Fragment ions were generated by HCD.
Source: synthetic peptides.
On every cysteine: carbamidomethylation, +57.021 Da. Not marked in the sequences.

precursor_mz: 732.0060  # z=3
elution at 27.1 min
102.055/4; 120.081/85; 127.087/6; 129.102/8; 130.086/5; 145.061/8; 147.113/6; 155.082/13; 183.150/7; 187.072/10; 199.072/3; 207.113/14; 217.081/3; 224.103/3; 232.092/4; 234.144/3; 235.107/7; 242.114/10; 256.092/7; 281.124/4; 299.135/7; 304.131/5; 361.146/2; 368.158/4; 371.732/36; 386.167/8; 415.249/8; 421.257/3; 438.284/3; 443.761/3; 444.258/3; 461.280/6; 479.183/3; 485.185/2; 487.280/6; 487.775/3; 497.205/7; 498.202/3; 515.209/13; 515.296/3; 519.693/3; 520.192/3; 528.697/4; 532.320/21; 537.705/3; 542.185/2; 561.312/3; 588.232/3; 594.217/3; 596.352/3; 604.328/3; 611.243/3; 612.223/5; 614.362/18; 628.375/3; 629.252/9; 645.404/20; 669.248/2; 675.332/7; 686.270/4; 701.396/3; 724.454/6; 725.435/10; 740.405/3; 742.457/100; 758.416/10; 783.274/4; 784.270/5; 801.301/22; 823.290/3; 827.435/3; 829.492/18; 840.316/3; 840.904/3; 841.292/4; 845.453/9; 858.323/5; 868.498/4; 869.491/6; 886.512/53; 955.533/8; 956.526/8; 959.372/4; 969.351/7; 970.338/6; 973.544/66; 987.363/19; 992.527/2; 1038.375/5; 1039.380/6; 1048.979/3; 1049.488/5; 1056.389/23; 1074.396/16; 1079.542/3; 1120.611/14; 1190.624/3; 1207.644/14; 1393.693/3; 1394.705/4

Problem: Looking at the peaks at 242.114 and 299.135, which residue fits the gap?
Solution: The spacing comes out at 57.021. That corresponds to glycine (G), residue mass 57.021.

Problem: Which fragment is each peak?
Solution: 102.055 -> immonium E, 120.081 -> immonium F, 127.087 -> a2, 129.102 -> y1-H2O, 130.086 -> y1-NH3, 145.061 -> GS internal, 147.113 -> y1, 155.082 -> b2, 187.072 -> GE internal, 199.072 -> SE-H2O internal, 207.113 -> SF-CO internal, 217.081 -> SE internal, 224.103 -> b3-H2O, 232.092 -> SGS internal, 234.144 -> y2, 235.107 -> SF internal, 242.114 -> b3, 281.124 -> b4-H2O, 299.135 -> b4, 368.158 -> b5-H2O, 371.732 -> y7^2, 386.167 -> b5, 415.249 -> y8^2, 438.284 -> PLAR internal, 443.761 -> y9^2, 444.258 -> y4-NH3, 461.280 -> y4, 487.280 -> y10^2, 515.209 -> b6, 515.296 -> y5-NH3, 532.320 -> y5, 596.352 -> PLARAS internal, 604.328 -> y12^2, 611.243 -> b7-H2O, 612.223 -> b7-NH3, 628.375 -> y6-NH3, 629.252 -> b7, 645.404 -> y6, 669.248 -> b8-NH3, 686.270 -> b8, 724.454 -> y7-H2O, 725.435 -> y7-NH3, 742.457 -> y7, 784.270 -> b9-NH3, 801.301 -> b9, 829.492 -> y8, 840.316 -> b10-H2O, 841.292 -> b10-NH3, 858.323 -> b10, 868.498 -> y9-H2O, 869.491 -> y9-NH3, 886.512 -> y9, 955.533 -> y10-H2O, 959.372 -> a11, 969.351 -> b11-H2O, 970.338 -> b11-NH3, 973.544 -> y10, 987.363 -> b11, 1048.979 -> y22^2, 1049.488 -> y22^2 iso1, 1056.389 -> b12-H2O, 1074.396 -> b12, 1120.611 -> y11, 1190.624 -> y12-NH3, 1207.644 -> y12

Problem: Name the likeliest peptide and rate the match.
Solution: PGSGSENGDGESFSGSPLARASK (high, 99%)

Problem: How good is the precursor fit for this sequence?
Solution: Error in ppm: +1.3 (calculated m/z 732.0051).

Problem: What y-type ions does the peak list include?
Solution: y1, y2, y4, y5, y6, y7, y8, y9, y10, y11, y12 and y22.

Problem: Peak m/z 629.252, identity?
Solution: mz=629.252; ion=b7; description=the first 7 residues (PGSGSEN), charge 1+

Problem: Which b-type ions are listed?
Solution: b2, b3, b4, b5, b6, b7, b8, b9, b10, b11 and b12.